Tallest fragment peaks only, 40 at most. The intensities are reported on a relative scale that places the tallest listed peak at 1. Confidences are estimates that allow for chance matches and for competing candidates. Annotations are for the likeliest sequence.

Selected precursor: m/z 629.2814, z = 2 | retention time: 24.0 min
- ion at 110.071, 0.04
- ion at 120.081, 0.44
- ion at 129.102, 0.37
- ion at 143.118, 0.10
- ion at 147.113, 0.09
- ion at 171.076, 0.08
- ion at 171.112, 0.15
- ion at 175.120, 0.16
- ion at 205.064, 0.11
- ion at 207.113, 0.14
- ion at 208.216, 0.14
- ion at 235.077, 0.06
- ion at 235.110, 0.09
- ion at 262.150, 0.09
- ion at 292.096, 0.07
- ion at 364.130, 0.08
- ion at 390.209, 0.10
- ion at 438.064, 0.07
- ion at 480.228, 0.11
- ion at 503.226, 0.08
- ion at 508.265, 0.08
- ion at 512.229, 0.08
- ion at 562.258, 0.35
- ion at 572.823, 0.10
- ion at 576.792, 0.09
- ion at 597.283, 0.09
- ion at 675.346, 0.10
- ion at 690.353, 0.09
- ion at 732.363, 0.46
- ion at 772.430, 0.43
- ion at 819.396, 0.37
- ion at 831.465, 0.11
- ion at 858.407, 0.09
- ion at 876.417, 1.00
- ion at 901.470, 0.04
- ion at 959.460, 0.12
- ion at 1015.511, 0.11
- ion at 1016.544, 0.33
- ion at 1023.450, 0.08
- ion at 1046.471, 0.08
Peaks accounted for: 120.081 [imm F], 143.118 [int(GI-CO)], 171.112 [int(GI)], 175.120 [y1], 205.064 [int(M[Oxidation]G)], 207.113 [a2], 235.110 [b2], 262.150 [y2], 292.096 [int(SM[Oxidation]G)], 364.130 [b3-H2O], 390.209 [y3], 480.228 [y9-CH4SO²⁺], 503.226 [y9-H2O²⁺], 512.229 [y9²⁺], 562.258 [y4], 597.283 [parent-CH4SO²⁺], 675.346 [y5], 732.363 [y6], 819.396 [y7], 858.407 [y8-H2O], 876.417 [y8], 959.460 [y9-CH4SO], 1023.450 [y9]
Suggested sequence: FSM[Oxidation]GSGID[Carbamidomethyl]QSR [90%]
Bonds covered: 9 of 10
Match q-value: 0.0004
Protein match: Porin (WK57_31120, A0AA40UUW4)
Location: 52-62
Neutral mass: 1256.548 Da
Order not fixed by the main ion series: F1-S2

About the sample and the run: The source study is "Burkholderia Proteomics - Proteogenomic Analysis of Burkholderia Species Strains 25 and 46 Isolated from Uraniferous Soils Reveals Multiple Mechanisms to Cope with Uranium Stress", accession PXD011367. The biological source of the sample is Burkholderia sp. H5.7(2011). Proteins were cut into peptides with trypsin. The experiment used Q Exactive as its mass spectrometer.